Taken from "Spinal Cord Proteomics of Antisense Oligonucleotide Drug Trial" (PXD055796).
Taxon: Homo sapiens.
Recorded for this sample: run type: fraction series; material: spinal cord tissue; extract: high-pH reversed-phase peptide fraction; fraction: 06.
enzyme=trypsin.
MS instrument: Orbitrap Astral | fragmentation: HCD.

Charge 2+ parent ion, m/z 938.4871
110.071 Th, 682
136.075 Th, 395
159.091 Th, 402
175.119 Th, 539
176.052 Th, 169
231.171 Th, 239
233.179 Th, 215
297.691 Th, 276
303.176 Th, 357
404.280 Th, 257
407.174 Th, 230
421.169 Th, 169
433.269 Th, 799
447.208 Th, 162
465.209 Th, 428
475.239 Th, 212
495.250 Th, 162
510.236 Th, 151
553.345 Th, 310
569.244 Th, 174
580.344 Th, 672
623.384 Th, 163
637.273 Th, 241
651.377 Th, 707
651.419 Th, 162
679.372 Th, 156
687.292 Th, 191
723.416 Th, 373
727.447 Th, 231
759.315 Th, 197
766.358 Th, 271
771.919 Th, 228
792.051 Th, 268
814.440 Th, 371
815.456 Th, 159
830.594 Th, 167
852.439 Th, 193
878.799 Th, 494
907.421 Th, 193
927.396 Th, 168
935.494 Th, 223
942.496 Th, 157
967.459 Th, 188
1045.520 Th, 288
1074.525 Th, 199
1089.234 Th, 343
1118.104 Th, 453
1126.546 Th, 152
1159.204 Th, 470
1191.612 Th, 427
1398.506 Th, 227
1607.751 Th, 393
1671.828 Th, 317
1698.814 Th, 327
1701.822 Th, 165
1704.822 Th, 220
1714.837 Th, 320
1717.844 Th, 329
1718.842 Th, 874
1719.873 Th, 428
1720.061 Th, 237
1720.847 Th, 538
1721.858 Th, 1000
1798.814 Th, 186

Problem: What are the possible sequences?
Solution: {"(+304.21)-QFAYQNSWGLTTR": 0.99}

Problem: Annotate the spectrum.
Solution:
  175.12 y1
  433.27 b1
  580.34 b2
  651.38 b3
  814.44 b4
  942.50 b5
  1126.55 b7-NH3
  623.38 a3
  510.24 internal FAYQ
  136.08 Imm-Y
  159.09 Imm-W

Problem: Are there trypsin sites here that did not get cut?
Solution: None present.

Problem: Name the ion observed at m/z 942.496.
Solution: The ion observed at m/z 942.496 is b5. It represents the first 5 residues (QFAYQ), charge 1+.

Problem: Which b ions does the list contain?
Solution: b1, b2, b3, b4 and b5.

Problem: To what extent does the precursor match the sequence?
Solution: We calculate m/z 938.4873, so the error is -0.2 ppm.